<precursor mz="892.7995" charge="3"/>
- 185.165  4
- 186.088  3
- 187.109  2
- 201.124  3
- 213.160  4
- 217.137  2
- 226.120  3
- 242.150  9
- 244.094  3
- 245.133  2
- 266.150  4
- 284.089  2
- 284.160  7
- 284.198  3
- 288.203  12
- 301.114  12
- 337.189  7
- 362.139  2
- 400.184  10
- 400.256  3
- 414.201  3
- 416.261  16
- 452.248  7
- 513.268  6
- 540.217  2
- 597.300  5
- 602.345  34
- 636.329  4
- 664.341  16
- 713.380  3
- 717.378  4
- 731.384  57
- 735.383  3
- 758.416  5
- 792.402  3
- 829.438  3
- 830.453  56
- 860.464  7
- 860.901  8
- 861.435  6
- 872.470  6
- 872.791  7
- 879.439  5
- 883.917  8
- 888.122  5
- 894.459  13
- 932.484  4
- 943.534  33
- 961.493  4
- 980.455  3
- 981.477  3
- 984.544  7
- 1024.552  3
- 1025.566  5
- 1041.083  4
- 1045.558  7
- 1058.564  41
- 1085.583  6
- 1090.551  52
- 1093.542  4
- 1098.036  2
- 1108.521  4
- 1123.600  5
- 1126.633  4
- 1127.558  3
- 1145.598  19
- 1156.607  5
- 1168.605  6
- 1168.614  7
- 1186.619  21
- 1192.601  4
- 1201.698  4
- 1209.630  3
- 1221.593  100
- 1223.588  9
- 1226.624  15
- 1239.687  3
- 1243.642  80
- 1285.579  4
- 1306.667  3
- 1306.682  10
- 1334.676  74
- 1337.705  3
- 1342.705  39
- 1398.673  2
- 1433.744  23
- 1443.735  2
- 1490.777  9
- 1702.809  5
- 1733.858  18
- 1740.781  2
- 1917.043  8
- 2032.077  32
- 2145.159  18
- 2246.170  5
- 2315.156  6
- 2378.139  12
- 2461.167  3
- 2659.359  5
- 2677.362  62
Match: LQVEH(+57.02)PVTEMIVGQDLVEWQIR [more likely than not, 70%]
Peak labels:
ion	m/z
int. IV-CO	185.165
int. GQ	186.088
int. VT	201.124
int. IV	213.160
int. MI-CO	217.137
b2	242.150
int. QD	244.094
int. MI	245.133
y2	288.203
int. GQD	301.114
int. TEM	362.139
int. VGQD	400.184
int. GQDL	414.201
y3	416.261
b4-H2O	452.248
y4	602.345
b5	664.341
y5-H2O	713.380
b12(2+)	717.378
y5	731.384
y6	830.453
b7	860.464
y7	943.534
y8	1058.564
b9	1090.551
y9-H2O	1168.614
y9	1186.619
b10	1221.593
y10-NH3	1226.624
y10	1243.642
a11	1306.682
b11	1334.676
y11	1342.705
b12	1433.744
b13	1490.777
b15	1733.858

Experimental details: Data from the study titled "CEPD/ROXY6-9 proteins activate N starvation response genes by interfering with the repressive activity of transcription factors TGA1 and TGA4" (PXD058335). This one is from Arabidopsis thaliana. Sample details: strain: Col-0; material: root; treatment: biotin 150 µM, 1 h; extract: streptavidin pull-down of biotinylated proteins. The protease used was trypsin. Tandem mass spectra were obtained on Q Exactive HF. The peak lists were processed by MaxQuant, which moves fragments of known charge to their 1+ m/z.